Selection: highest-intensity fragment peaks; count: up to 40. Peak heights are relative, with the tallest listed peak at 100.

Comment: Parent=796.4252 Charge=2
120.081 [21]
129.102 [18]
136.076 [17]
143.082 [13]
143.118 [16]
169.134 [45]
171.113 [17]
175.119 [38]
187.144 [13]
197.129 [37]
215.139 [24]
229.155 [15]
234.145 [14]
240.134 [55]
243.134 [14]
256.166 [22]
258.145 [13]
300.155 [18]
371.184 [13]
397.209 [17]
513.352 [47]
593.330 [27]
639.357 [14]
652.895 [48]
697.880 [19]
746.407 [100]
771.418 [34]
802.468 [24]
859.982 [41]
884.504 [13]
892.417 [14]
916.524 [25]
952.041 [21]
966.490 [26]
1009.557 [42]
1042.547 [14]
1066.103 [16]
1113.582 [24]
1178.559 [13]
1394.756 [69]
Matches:
1. (+43.01)-VLEQLSGQTPVYSK (low, 40%)
2. another sequence or form (low, 60%)
Peak labels:
129.10 y1-H2O
136.08 immonium Y
143.08 b1
234.15 y2
256.17 b2
397.21 y3
593.33 y5
966.49 y9

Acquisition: Origin (species): Sporothrix sp. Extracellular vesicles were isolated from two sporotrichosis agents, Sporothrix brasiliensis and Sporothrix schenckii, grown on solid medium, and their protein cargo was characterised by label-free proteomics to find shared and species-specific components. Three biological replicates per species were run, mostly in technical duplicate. Digestion enzyme: trypsin. How were the spectra acquired? On Orbitrap Exploris 480, using HCD.